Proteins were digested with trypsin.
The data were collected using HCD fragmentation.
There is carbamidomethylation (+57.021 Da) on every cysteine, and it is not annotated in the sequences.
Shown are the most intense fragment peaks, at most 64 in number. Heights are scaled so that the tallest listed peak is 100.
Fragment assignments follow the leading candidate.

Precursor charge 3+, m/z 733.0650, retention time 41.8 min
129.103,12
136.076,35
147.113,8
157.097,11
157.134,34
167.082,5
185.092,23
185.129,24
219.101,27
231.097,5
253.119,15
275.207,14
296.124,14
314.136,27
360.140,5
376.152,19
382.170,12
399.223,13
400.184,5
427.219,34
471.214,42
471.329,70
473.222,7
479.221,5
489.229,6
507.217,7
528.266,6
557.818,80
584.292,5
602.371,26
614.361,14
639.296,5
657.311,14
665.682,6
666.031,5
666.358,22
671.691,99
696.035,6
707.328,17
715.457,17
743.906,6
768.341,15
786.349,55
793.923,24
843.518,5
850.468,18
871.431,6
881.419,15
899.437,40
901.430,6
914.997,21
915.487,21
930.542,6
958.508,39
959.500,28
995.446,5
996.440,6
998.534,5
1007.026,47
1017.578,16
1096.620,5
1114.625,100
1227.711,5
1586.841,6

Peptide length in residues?
Number of residues: 20.

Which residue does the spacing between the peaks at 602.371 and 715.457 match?
A residue mass of 113.084, that of leucine or isoleucine (L/I), matches the observed gap of 113.086.

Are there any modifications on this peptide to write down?
No, there is none to report.

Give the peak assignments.
y1 = 147.11 | y2 = 275.21 | y4 = 471.33 | y5 = 602.37 | y6 = 715.46 | y7 = 843.52 | y8 = 930.54 | y9 = 1017.58 | y10 = 1114.63 | y10^2 = 557.82 | y11 = 1227.71 | y11^2 = 614.36 | y14 = 1586.84 | y14^2 = 793.92 | y15^2 = 850.47 | y16^2 = 915.00 | y17^2 = 958.51 | y18^2 = 1007.03 | y18^3 = 671.69 | b2 = 185.13 | y1-H2O = 129.10 | y10-H2O = 1096.62 | y18-NH3^2 = 998.53 | a2 = 157.13 | int(PS-CO) = 157.10 | int(PS-H2O) = 167.08 | int(PS) = 185.09 | int(TE) = 231.10 | int(PSE-H2O) = 296.12 | int(PSE) = 314.14 | int(TEE) = 360.14 | int(PSSQ) = 400.18 | int(PSEI) = 427.22 | int(EITE) = 473.22 | int(PSEIT) = 528.27 | int(PSEITE) = 657.31

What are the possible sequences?
1. LAPSEITEELPSSQLMPVKK: 99%